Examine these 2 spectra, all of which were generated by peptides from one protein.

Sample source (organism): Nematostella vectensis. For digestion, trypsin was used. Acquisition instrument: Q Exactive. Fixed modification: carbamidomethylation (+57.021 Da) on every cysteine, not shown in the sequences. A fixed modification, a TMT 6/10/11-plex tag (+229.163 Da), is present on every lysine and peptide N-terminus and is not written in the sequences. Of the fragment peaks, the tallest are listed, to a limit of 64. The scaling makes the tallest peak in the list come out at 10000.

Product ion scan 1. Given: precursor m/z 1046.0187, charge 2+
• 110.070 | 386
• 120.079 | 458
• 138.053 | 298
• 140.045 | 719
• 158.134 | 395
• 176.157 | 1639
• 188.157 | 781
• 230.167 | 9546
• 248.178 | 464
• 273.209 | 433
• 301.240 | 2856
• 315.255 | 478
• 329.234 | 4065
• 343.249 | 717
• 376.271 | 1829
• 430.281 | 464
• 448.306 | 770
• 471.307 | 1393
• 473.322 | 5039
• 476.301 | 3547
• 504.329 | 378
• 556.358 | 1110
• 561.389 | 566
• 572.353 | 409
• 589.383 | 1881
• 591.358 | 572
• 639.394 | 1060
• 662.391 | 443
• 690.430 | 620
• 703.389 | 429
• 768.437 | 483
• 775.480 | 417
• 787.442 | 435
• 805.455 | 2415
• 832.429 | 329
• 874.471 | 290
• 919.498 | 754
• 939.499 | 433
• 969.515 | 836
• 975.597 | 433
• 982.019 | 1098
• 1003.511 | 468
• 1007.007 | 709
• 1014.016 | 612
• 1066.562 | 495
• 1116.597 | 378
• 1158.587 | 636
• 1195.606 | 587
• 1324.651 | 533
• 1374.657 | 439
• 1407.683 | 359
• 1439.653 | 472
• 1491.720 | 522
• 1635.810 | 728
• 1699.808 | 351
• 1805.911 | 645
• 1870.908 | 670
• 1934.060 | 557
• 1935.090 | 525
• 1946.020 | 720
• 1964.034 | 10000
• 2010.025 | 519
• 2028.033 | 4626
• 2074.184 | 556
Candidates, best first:
#1 VFITDNFEEM(ox)M(ox)PK, 90%
Marked peaks:
376.271  y1
473.322  y2
329.234  b1
476.301  b2
589.383  b3
690.430  b4
805.455  b5
919.498  b6
1066.562  b7
1195.606  b8
1324.651  b9
556.358  y3-CH4SO
703.389  y4-CH4SO
832.429  y5-CH4SO
787.442  b5-H2O
1407.683  b10-CH4SO
301.240  a1
448.306  a2
561.389  a3
1014.016  precursor-CH4SO++
120.079  immonium F
230.167  whole tag

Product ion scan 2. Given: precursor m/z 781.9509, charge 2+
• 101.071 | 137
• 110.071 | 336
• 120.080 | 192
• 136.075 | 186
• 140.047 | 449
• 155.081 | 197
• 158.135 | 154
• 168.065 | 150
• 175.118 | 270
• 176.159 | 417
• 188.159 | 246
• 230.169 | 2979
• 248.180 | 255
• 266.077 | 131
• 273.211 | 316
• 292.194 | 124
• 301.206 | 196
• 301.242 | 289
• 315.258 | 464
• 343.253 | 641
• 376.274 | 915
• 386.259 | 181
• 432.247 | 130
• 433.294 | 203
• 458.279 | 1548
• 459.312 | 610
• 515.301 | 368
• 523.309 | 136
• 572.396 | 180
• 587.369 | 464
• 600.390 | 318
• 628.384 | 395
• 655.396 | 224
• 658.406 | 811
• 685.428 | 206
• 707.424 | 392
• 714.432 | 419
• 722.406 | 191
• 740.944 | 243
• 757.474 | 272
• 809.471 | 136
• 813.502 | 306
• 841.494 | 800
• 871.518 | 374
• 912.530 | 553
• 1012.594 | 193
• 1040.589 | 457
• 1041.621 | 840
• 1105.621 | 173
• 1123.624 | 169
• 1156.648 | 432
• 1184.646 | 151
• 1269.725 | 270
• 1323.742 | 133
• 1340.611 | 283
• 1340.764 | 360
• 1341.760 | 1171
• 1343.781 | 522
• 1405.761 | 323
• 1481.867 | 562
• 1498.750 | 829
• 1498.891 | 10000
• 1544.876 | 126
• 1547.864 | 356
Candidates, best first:
#1 LDGLNVAQM(ox)K, 99%
Marked peaks:
376.274  y1
523.309  y2
722.406  y4
1105.621  y8
343.253  b1
458.279  b2
515.301  b3
628.384  b4
841.494  b6
912.530  b7
1040.589  b8
459.312  y2-CH4SO
587.369  y3-CH4SO
658.406  y4-CH4SO
757.474  y5-CH4SO
871.518  y6-CH4SO
1041.621  y8-CH4SO
1156.648  y9-CH4SO
1123.624  b9-CH4SO
315.258  a1
600.390  a4
813.502  a6
1012.594  a8
101.071  immonium Q
230.169  whole tag

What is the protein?
Histidine kinase/HSP90-like ATPase domain-containing protein (NEMVEDRAFT_v1g181671, A7RT97).

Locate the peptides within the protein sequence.
LDGLNVAQMK (61-70), VFITDNFEEMMPK (432-444).

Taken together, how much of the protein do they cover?
Of the 847 residues in the protein, the peptides cover 23, or 3%.